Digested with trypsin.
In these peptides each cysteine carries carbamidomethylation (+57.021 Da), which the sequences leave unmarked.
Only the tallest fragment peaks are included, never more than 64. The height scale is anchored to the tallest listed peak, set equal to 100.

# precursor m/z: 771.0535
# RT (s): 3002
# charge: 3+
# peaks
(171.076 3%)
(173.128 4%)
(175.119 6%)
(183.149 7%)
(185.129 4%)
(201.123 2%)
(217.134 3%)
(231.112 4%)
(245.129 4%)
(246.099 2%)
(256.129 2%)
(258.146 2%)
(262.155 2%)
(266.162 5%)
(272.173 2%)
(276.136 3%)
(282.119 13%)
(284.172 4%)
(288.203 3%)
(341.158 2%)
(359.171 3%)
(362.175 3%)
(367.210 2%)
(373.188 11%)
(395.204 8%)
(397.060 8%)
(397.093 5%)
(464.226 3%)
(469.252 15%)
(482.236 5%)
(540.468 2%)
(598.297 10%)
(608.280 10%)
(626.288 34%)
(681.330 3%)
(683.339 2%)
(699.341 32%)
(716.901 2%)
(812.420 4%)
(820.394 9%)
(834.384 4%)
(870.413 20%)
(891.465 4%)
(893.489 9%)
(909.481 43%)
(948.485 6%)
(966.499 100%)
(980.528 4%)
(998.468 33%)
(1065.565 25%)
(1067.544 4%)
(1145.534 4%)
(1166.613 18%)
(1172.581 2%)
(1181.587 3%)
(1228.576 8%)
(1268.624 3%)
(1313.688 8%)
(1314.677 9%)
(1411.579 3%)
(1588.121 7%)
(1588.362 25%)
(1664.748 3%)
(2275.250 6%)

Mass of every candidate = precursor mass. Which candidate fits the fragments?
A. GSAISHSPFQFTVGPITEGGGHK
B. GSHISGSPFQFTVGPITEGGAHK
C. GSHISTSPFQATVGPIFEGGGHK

Answer: B
The b and y ion matches total 2 for A, 18 for B and 4 for C.

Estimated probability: 99%
Fragment assignments: internal IS-CO (173.128); internal IS (201.123); internal PF-CO (217.134); internal PF (245.129); internal ISG (258.146); y2-H2O (266.162); internal FQ (276.136); b3 (282.119); y2 (284.172); b8^2 (362.175); a4 (367.210); internal PFQ (373.188); b4 (395.204); b5-H2O (464.226); y5 (469.252); b5 (482.236); y6 (598.297); b7-H2O (608.280); b7 (626.288); y7-H2O (681.330); y7 (699.341); y8 (812.420); b9 (870.413); y9-H2O (891.465); y9 (909.481); y10-H2O (948.485); y10 (966.499); b10 (998.468); y11 (1065.565); b11 (1145.534); y12 (1166.613); b12-H2O (1228.576); y13 (1313.688)